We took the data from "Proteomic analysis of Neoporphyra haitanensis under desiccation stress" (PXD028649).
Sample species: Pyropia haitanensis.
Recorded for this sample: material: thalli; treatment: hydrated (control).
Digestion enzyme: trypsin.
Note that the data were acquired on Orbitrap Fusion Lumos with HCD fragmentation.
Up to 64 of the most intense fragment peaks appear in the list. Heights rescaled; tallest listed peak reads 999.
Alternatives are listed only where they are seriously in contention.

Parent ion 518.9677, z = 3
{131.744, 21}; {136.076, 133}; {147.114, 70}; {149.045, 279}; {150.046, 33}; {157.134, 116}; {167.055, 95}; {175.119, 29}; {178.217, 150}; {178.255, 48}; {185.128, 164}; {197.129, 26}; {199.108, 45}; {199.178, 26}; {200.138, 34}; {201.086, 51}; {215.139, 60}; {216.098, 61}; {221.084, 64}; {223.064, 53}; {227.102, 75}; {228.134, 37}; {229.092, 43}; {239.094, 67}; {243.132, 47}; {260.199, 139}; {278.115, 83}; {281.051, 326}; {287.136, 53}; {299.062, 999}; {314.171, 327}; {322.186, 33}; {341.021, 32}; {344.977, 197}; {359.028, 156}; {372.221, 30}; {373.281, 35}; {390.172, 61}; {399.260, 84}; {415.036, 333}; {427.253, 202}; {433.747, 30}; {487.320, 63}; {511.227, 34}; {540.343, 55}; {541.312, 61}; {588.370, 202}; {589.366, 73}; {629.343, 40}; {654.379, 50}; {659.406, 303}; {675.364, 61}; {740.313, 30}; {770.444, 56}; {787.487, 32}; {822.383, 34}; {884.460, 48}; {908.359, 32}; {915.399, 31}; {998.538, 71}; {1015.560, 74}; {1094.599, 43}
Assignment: IAEIINNQATNILK
Confidence: 99%
PTMs: none; Molecular formula: C68H119N19O22; Mass error: +2.3 ppm; Bonds covered: 11 of 13; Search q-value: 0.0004; From protein: Allophycocyanin beta 18 subunit (apcF, M9PQW0); Position in protein: 40-53; Precursor neutral mass: 1553.881 Da
Fragment assignments:
| m/z | ion |
|---|---|
| 147.11 | y1+ |
| 157.13 | a2+ |
| 185.13 | b2+ |
| 260.20 | y2+ |
| 287.14 | int. ATN |
| 314.17 | b3+ |
| 373.28 | y3+ |
| 399.26 | a4+ |
| 427.25 | b4+ |
| 487.32 | y4+ |
| 540.34 | b5+ |
| 588.37 | y5+ |
| 654.38 | b6+ |
| 659.41 | y6+ |
| 770.44 | y7-NH3+ |
| 998.54 | y9-NH3+ |
| 1015.56 | y9+ |